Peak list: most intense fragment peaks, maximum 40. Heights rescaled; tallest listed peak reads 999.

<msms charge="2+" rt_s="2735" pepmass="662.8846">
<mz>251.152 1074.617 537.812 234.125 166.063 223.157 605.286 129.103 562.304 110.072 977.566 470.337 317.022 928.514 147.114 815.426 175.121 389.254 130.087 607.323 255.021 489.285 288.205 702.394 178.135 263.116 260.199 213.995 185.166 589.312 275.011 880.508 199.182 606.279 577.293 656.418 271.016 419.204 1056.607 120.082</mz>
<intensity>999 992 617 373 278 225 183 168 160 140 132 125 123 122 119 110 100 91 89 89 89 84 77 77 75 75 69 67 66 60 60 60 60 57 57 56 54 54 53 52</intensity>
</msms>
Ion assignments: 147.114 is y1 +K, 260.199 is y2 +I, 470.337 is y4 +PL, 656.418 is y5 +W, 880.508 is y7 +SH, 977.566 is y8 +P, 489.285 is y8^2+, 1074.617 is y9 +P, 537.812 is y9^2+, 251.152 is b2 +LH, 129.103 is y1-18, 130.087 is y1-17, 1056.607 is y9-18, 223.157 is a2, 419.204 is internal HPPS, 605.286 is internal PPSHW, 110.072 is H immonium
Top candidate: LHPPSHWPLIK [0.99]
PTMs: none | Taxon: Homo sapiens | Order not fixed by the main ion series: L1-H2, S5-H6, P8-L9

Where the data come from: Organism: Homo sapiens. The fragmentation method was HCD.